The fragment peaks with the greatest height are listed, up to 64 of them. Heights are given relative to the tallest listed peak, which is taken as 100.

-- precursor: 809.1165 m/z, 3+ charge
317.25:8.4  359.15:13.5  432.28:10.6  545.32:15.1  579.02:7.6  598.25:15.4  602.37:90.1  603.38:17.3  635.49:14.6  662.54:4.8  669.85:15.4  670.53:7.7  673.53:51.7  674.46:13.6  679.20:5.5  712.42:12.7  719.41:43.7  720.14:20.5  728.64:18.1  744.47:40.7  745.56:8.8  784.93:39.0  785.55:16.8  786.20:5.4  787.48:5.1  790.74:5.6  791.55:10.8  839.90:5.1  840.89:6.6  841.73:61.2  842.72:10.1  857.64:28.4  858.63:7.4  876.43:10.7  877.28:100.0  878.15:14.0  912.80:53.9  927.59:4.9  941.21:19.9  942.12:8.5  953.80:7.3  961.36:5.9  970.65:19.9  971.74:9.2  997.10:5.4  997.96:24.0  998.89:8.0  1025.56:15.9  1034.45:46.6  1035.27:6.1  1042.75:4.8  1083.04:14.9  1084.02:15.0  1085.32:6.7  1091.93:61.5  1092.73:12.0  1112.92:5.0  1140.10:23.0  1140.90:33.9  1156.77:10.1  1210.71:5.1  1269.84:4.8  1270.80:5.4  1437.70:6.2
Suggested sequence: [Carbamidomethyl]-SVDPAANPYLALSVLLAAGLDGIK, 0.75; else SVD[Carbamidomethyl]PAANPYLALSVLLAAGLDGIK, 0.10
Localization is not certain.
Protein: Glutamine synthetase (glnA, P12425)
Location: 336-359
Species: Bacillus subtilis
Peak labels, assuming the first:
y3 317.25
b3 359.15
y4 432.28
y5 545.32
b6 598.25
y6 602.37
y6 isotope 603.38
b12 2+ or y13 2+ 635.49
b13-H2O 2+ 669.85
y7 673.53
y7 isotope 674.46
b7 712.42
b14-H2O 2+ 719.41
b14 2+ 728.64
y8 744.47
y8 isotope 745.56
b15 2+ 784.93
b16 2+ 841.73
y9 or y17 2+ 857.64
b17 2+ 877.28
b18 2+ 912.80
b19 2+ or y19-H2O 2+ 941.21
y10 970.65
y10 isotope 971.74
b20 2+ 997.96
y21 2+ 1034.45
b22 2+ 1084.02
y22 2+ 1091.93
b23 2+ 1140.10
y12 1156.77
y13 1269.84
b14-H2O 1437.70

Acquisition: Origin (species): Bacillus subtilis subsp. subtilis str. 168. Experimental condition: strain: 168 trp+; material: cells (intracellular proteins); extract: Lys-C digest; method: LTQ Orbitrap Elite, CID. The spectra were recorded with CID fragmentation. Fragment masses are of low resolution, good to about 0.5 m/z.